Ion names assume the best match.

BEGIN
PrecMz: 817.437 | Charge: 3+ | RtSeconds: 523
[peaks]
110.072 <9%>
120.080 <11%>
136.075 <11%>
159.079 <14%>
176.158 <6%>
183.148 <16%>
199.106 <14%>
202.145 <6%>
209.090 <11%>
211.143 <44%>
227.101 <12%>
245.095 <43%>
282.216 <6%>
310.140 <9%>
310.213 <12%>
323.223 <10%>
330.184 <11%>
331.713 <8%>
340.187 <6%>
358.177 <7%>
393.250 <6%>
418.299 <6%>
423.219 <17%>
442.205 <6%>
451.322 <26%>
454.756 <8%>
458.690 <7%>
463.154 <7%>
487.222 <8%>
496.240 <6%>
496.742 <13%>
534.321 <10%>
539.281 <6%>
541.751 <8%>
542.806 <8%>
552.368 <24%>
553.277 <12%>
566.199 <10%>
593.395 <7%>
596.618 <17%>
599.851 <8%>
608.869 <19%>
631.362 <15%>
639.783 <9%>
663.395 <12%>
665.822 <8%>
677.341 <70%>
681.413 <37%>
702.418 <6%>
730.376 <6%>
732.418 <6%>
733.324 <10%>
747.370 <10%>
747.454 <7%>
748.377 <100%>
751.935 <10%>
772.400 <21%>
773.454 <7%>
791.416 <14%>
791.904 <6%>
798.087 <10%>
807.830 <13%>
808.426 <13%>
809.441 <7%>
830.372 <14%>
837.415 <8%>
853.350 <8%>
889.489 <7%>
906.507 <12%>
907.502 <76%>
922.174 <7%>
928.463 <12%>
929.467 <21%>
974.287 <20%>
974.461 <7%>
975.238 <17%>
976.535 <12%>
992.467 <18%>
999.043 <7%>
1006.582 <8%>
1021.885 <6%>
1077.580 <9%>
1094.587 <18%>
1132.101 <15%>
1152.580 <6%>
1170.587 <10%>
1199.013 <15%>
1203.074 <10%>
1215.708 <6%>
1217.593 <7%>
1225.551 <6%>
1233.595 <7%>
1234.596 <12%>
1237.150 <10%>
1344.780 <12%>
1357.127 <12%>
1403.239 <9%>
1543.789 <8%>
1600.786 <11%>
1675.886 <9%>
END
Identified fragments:
310.213  internal PLV
340.187  internal IEP
358.177  internal PM[+15.9949]I
451.322  y1
487.222  internal PM[+15.9949]IE
534.321  a2
552.368  y2
599.851  y8-18^2
608.869  y8^2
663.395  y3-18
677.341  b3
681.413  y3
730.376  b4-18
748.377  b4
889.489  y5-18
907.502  y5
928.463  b6-64
974.461  b6-18
992.467  b6
1006.582  y6
1234.596  b8
1543.789  b11
Possible sequences:
1. [+304.2071]-QEDAPM[+15.9949]IEPLVPEETK[+304.2071]	0.99
PTMs: a TMTpro tag on the N-terminus, oxidation on M6 and a TMTpro tag on K16 | Intensity explained: 36% | Bonds covered: 9 of 15 | Protein's organism: Homo sapiens | Order not fixed by the main ion series: Q1-D3, P5-M6, I7-E8, P9-L10, P12-E13

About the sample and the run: The sample analysed here came from Homo sapiens. Sample conditions: run type: fraction series; material: spinal cord tissue; extract: high-pH reversed-phase peptide fraction; fraction: 49. The proteins were cleaved with trypsin. Peptides were fragmented with HCD and the spectra were recorded on Orbitrap Astral.